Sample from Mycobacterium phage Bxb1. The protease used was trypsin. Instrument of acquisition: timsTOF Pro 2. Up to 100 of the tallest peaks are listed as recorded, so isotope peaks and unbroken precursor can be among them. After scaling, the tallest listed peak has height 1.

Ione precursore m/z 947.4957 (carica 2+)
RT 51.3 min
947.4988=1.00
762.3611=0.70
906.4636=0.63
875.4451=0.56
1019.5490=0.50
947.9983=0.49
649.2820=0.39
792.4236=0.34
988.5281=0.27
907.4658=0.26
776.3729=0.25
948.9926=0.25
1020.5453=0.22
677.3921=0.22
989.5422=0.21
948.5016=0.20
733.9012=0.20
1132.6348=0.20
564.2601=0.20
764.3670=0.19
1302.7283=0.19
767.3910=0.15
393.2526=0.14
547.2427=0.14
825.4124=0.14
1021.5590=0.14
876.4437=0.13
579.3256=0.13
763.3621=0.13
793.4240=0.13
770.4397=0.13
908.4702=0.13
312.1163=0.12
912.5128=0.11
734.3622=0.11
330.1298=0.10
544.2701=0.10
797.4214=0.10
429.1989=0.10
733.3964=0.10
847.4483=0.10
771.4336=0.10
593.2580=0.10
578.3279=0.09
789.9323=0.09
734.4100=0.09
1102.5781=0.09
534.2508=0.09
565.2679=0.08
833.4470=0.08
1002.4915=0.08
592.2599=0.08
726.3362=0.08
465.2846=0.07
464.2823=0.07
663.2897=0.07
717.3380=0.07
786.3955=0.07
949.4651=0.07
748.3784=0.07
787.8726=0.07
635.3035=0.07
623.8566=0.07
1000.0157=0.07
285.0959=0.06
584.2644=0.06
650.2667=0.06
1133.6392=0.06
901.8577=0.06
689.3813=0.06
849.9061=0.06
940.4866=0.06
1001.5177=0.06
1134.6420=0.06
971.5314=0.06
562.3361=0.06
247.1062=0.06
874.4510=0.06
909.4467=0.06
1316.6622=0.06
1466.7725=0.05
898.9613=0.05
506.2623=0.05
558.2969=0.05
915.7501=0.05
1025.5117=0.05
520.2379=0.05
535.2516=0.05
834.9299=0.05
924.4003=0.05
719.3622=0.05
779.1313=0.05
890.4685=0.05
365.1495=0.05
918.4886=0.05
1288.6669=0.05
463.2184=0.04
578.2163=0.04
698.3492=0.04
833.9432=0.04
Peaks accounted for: y(3) +FVK (393.2526), y(4) +A (464.2823), y(5) +N (578.3279), y(6) +V (677.3921), y(7) +D (792.4236), y(8) +N (906.4636), y(9) +I (1019.5490), y(10) +L (1132.6348), y(12) +GL (1302.7283), y(13) 2+ +Y (733.3964), y(15) 2+ +AE (833.4470), b(4) (429.1989), b(5) +Y (592.2599), b(6) +G (649.2820), b(7) +L (762.3611), b(8) +L (875.4451), b(9) +I (988.5281), b(10) +N (1102.5781), b(12) +DV (1316.6622), y(10)-NH3 2+ (558.2969), a(8) (847.4483), a(12) (1288.6669), parent 2+ (947.4988), int EAE-H2O (312.1163), int EAE (330.1298), int EYGL (463.2184), b(7) 13C (763.3621), y(7) 13C (793.4240), y(15) 2+ 13C (833.9432), b(8) 13C (876.4437), y(8) 13C (907.4658), y(8) 13C2 (908.4702), parent 2+ 13C (947.9983), parent 2+ 13C2 (948.5016), y(9) 13C (1020.5453), y(10) 13C (1133.6392), y(10) 13C2 (1134.6420)
Leading candidate: VEAEYGLLINDVNAFVK 99%
Modified residues: none | Cleavages seen: 12 of 16 | Protein match: Major capsid protein (14, Q9B0A7) | Position in protein: 284-300 | Species: Mycobacterium phage